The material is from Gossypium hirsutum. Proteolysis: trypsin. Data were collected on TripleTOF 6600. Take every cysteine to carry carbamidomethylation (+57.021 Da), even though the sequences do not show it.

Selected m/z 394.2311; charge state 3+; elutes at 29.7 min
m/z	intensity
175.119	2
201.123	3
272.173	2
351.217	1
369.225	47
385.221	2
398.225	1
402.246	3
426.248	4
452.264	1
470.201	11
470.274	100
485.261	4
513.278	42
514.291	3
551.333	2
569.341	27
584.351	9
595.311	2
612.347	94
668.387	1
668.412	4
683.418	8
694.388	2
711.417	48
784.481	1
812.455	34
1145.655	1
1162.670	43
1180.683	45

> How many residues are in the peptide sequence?
Residue count: 10.

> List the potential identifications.
  DRLQVVTPPR, very high, 99%

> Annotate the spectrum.
175.119 is y1 | 201.123 is int VT | 272.173 is y2 | 351.217 is y3-H2O | 369.225 is y3 | 385.221 is b3 | 398.225 is b7-NH3^2 | 452.264 is y4-H2O | 470.274 is y4 | 513.278 is b4 | 551.333 is y5-H2O | 569.341 is y5 | 584.351 is a5 | 612.347 is b5 | 668.412 is y6 | 683.418 is a6 | 694.388 is b6-NH3 | 711.417 is b6 | 812.455 is b7 | 1180.683 is precursor

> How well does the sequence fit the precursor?
Theory gives m/z 394.2314; the error is then -0.8 ppm.

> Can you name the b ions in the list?
b3, b4, b5, b6 and b7.

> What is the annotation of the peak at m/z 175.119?
m/z 175.119 is identified as y1, representing the last residue (R), charge 1+.

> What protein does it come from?
Legumin A (LEGA, P09802), residues 290 to 299; number of other genes with the same peptide: 1.